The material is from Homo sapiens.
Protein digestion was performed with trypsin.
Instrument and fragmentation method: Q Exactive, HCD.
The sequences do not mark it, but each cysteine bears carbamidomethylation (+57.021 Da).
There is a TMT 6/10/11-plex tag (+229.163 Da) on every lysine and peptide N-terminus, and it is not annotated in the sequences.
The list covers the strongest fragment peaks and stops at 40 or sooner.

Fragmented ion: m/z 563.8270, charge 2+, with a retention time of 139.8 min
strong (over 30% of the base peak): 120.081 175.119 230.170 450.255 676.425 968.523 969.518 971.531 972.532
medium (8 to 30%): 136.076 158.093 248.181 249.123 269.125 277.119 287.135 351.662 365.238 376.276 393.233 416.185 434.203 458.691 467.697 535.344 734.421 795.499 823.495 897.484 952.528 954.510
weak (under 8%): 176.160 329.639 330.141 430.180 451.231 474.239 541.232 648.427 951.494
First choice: YGLLFER [fairly confident, 95%]
Modified residues: only the fixed ones
Formula: C51[13C]4H84N11[15N]O13
Calculated monoisotopic mass: 1125.6385 Da
Matched intensity: 63%
Protein: Anaphase-promoting complex subunit 1 (ANAPC1, Q9H1A4)
Residues: 185-191
Taxon: Homo sapiens
Neutral mass: 1125.639 Da
Interpreted peaks:
175.12 → y1
230.17 → whole tag
676.43 → b4
120.08 → F immonium
450.26 → b2
158.09 → y1-NH3
535.34 → a3
734.42 → y6
823.50 → b5
136.08 → Y immonium
365.24 → a1
434.20 → y3-NH3
393.23 → b1
287.14 → y2-NH3
952.53 → b6
795.50 → a5
249.12 → internal FE-CO
277.12 → internal FE
451.23 → y3
648.43 → a4